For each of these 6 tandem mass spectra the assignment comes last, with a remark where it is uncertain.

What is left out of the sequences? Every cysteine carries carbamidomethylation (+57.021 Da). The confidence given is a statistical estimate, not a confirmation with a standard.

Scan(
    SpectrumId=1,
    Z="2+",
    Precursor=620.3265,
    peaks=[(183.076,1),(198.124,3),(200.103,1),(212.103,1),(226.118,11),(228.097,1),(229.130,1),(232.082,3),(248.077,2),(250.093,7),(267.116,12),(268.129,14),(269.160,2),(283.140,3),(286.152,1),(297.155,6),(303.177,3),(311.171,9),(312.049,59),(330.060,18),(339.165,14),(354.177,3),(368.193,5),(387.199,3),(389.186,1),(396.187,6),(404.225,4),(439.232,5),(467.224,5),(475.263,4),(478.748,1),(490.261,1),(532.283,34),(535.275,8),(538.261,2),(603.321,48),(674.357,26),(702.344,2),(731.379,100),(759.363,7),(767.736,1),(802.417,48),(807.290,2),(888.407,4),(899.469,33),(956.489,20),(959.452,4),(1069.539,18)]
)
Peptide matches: no confident match

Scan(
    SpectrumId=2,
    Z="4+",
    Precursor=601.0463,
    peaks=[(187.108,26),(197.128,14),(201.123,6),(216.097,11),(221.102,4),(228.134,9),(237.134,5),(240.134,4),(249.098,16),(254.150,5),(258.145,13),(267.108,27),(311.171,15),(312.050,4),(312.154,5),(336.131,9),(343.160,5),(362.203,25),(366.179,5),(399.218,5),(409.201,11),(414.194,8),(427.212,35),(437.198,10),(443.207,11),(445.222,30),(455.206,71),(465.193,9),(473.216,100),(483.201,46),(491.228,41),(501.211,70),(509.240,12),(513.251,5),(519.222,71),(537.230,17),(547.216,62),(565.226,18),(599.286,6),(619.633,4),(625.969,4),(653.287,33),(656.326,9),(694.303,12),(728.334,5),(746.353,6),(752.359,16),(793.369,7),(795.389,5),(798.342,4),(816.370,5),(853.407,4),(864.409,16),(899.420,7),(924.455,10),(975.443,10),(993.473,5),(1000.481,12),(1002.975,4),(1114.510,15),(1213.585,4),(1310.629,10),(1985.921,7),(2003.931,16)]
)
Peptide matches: none found

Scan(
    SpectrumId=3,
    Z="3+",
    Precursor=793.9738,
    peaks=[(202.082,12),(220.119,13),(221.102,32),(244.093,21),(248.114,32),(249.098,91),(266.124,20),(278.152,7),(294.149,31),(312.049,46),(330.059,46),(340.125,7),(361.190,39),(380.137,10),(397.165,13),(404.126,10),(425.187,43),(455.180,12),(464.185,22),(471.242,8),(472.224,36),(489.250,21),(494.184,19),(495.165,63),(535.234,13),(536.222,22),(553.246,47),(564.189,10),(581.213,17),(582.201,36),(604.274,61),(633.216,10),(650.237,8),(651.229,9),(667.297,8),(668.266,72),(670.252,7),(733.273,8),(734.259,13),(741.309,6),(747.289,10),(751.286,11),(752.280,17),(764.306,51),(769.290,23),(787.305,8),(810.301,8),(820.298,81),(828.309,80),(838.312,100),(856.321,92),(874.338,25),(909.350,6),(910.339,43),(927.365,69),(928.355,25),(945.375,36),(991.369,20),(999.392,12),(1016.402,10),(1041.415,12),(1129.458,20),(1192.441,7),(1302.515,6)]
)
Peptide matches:
1. (-17.03)-QHMDSSTSAASSSNYCNQM(+15.99)M(+15.99)K | strong, 90%
Chemical formula: C91H142N28O39S4
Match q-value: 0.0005
Protein match: Ribonuclease pancreatic (RNASE1, P61823)
Residues whose order the peaks leave open: Q1-H2, S6-A9, S11-Y15, C16-M19, M20-K21
What each peak is:
294.15,y2
249.10,b2
380.14,b3
495.17,b4
582.20,b5
928.36,b9
999.39,b10
769.29,b15++
564.19,b5-H2O
651.23,b6-H2O
752.28,b7-H2O
910.34,b9-H2O
221.10,a2

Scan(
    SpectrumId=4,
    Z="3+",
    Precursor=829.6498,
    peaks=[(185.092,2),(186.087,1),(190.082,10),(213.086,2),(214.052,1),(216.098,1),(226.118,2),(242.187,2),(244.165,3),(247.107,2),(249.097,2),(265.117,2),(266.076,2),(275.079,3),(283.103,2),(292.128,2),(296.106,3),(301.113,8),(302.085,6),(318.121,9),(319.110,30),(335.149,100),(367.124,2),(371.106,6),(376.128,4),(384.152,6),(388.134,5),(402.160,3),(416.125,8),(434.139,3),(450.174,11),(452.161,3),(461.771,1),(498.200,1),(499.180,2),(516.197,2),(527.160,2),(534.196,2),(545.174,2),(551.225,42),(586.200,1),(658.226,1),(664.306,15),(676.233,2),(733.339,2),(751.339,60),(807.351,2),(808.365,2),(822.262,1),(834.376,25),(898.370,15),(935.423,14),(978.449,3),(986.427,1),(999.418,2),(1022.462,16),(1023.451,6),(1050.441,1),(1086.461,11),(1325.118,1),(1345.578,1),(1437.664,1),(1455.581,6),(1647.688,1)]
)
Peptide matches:
1. HNDM(+15.99)HYECM(+15.99)TPCQVTSDSDK | weak, 60%
2. anything else | weak, 40%
What each peak is:
551.23,y5
751.34,y7
676.23,b10++
534.20,y5-NH3
733.34,y7-H2O
450.17,b4-CH4SO

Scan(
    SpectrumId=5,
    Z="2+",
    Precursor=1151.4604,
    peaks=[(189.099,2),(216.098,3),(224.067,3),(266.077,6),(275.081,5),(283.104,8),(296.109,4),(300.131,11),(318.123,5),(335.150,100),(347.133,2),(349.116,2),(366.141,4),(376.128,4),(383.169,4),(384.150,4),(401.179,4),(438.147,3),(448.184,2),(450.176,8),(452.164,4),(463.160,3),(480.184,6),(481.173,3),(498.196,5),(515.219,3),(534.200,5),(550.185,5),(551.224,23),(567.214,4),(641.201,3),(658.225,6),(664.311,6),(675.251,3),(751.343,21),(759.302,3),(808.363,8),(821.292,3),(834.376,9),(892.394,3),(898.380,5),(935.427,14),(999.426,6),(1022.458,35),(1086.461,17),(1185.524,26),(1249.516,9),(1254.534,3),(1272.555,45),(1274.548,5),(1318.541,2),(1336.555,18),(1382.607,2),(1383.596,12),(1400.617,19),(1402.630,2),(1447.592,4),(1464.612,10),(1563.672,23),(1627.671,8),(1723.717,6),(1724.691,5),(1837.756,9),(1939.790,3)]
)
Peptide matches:
1. NGQTNCYQSYSTM(+15.99)SITDCR | very strong, 99%
Chemical formula: C90H140N28O37S3
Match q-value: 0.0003
Protein match: Ribonuclease pancreatic (RNASE1, P61823)
Residues whose order the peaks leave open: N1-Q3, C18-R19
What each peak is:
335.15,y2
450.18,y3
551.22,y4
664.31,y5
751.34,y6
898.38,y7
999.43,y8
1086.46,y9
1249.52,y10
1336.56,y11
1464.61,y12
1627.67,y13
300.13,b3
401.18,b4
515.22,b5
675.25,b6
318.12,y2-NH3
534.20,y4-NH3
834.38,y7-CH4SO
935.43,y8-CH4SO
1022.46,y9-CH4SO
1185.52,y10-CH4SO
1272.56,y11-CH4SO
1318.54,y11-H2O
1400.62,y12-CH4SO
1447.59,y12-NH3
1563.67,y13-CH4SO
1723.72,y14-CH4SO
1837.76,y15-CH4SO
283.10,b3-NH3
383.17,b4-H2O
384.15,b4-NH3
498.20,b5-NH3
658.23,b6-NH3
821.29,b7-NH3
216.10,internal TN
275.08,internal NC
376.13,internal TNC
438.15,internal NCY
452.16,internal CYQ

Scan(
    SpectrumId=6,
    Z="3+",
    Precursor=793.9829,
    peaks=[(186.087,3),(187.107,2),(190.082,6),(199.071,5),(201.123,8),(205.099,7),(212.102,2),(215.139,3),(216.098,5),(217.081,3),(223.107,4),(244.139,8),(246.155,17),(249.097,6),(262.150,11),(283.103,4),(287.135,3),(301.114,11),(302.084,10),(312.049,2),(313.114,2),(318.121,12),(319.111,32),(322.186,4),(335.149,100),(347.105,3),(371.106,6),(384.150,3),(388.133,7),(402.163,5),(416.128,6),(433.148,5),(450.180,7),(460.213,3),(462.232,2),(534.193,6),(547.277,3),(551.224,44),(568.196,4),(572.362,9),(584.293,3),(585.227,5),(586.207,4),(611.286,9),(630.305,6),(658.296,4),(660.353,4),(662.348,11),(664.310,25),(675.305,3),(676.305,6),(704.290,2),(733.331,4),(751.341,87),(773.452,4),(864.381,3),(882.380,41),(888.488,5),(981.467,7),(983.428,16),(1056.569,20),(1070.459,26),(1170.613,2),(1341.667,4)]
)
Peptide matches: not identified

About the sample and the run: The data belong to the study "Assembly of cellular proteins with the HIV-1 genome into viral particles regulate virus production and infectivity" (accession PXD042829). Species: Homo sapiens. enzyme=trypsin. These spectra were measured on Q Exactive. Fragment m/z values are singly charged equivalents where a charge could be assigned, and as recorded otherwise.